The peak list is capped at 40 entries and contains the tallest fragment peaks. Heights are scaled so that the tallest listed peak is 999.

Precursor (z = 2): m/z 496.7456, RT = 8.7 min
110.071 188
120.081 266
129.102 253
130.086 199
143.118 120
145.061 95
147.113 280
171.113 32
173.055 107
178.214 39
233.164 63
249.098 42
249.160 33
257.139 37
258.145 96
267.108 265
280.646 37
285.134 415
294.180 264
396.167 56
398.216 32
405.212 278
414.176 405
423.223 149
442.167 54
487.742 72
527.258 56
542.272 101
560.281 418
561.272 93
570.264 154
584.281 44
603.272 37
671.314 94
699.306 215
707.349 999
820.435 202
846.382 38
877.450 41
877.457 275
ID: DGLFHEFK
Probability correct: 99%
Mods: none
Molecular formula: C47H65N11O13
Theoretical neutral mass: 991.4763 Da
Error: +0.3 ppm
Explained intensity: 94%
Bond coverage: 7 of 7
Measured neutral mass: 991.477 Da
Residues the ladder does not order: none
Labelled peaks: 110.071 = imm. H, 120.081 = imm. F, 129.102 = y1-H2O, 130.086 = y1-NH3, 143.118 = int(GL-CO), 145.061 = a2, 147.113 = y1, 171.113 = int(GL), 173.055 = b2, 249.098 = int(HE-H2O), 257.139 = int(FH-CO), 258.145 = a3, 267.108 = int(HE), 280.646 = y4++, 285.134 = int(FH), 294.180 = y2, 396.167 = int(FHE-H2O), 398.216 = int(LFH), 405.212 = y3-H2O, 414.176 = int(FHE), 423.223 = y3, 487.742 = prec-H2O++, 527.258 = int(LFHE), 542.272 = y4-H2O, 560.281 = y4, 570.264 = b5, 671.314 = a6, 699.306 = b6, 707.349 = y5, 820.435 = y6, 846.382 = b7, 877.457 = y7

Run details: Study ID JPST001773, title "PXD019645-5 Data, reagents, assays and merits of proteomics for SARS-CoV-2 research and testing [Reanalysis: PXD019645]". The peptides come from proteins digested with trypsin. Instrument of acquisition: Orbitrap Fusion Lumos.